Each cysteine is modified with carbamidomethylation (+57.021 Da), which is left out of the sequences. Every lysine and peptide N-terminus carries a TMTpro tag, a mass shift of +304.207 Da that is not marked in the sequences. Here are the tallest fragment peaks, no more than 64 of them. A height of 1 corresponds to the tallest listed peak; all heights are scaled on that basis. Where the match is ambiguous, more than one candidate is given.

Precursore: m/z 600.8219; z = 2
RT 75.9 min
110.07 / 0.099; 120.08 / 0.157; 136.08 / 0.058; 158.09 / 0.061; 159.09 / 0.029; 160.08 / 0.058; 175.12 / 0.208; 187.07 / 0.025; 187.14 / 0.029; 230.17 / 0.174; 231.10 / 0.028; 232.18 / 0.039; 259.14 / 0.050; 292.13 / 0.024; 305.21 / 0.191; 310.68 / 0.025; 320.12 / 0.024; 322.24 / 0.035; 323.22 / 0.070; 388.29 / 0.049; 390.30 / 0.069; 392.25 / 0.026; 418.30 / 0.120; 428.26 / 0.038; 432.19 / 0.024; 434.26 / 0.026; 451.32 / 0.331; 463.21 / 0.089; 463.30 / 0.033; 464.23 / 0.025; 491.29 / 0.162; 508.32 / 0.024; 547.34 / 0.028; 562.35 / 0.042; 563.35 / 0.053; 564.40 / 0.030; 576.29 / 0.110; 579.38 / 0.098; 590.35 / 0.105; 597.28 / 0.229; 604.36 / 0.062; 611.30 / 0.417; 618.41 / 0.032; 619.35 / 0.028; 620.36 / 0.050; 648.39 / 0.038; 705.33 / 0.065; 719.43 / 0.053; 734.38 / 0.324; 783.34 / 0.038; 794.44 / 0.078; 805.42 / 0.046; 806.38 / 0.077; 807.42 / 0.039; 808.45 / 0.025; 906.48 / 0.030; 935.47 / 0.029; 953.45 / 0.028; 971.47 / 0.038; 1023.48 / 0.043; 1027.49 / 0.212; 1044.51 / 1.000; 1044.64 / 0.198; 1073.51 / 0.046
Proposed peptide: IGDFGMTR, probability 0.98
Monoisotopic mass: 1199.6293 Da
Precursor error: -0.1 ppm
Matched peaks:
- 120.08: imm(F)
- 158.09: y1-NH3
- 175.12: y1
- 259.14: y2-NH3
- 305.21: intact tag
- 320.12: GDF internal
- 390.30: a1
- 418.30: b1
- 464.23: y4
- 562.35: a3
- 590.35: b3
- 611.30: y5
- 783.34: y7
- 794.44: b5

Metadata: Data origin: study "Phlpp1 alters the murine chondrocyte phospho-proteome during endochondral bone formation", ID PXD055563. The sample is from Mus musculus. The sample: material: chondrocytes; extract: total protein (unenriched); fraction: 09. The protease used was trypsin. These spectra were measured on Orbitrap Fusion Lumos.